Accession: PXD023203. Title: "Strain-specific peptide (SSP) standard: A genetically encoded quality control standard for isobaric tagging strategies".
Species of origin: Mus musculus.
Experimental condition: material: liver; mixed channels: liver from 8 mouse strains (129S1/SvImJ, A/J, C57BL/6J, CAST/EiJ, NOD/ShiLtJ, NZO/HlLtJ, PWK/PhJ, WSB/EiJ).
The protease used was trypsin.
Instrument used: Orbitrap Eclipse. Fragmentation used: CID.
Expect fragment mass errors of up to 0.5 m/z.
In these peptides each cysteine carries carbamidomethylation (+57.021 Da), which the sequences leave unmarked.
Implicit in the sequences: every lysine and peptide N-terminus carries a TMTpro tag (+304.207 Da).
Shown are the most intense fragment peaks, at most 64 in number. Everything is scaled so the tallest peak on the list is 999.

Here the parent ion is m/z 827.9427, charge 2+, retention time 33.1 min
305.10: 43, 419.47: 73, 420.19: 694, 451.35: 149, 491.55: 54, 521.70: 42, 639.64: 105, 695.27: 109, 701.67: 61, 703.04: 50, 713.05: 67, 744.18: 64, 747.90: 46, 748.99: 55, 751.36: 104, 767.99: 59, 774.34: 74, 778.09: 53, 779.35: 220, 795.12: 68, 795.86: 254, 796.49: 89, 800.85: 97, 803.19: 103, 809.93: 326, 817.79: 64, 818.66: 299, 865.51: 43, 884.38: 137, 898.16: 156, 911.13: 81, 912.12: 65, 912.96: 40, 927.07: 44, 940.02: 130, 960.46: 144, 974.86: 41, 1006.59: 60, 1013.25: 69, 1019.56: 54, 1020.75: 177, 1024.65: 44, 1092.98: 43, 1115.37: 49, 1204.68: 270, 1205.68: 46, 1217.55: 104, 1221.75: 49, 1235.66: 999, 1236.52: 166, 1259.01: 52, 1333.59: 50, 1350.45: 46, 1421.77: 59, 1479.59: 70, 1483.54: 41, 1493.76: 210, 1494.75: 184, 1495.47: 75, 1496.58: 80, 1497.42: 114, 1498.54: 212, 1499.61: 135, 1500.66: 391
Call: DPNLSEEDK
Probability correct: 95%
PTMs: only the fixed ones
Calculated mass: 1653.8707 Da
Precursor error: +0.1 ppm
Bond coverage: 4 of 8
Taxon: Mus musculus
Precursor neutral mass: 1653.871 Da
Residues the ladder does not order: P2-N3, L4-E6, E7-D8
Labelled peaks: [(451.35, "y1"), (695.27, "y3"), (1024.65, "y6"), (1235.66, "y8"), (420.19, "b1"), (960.46, "b6"), (1204.68, "b8"), (1006.59, "y6-H2O"), (1217.55, "y8-H2O"), (1205.68, "b8 isotope"), (1236.52, "y8 isotope")]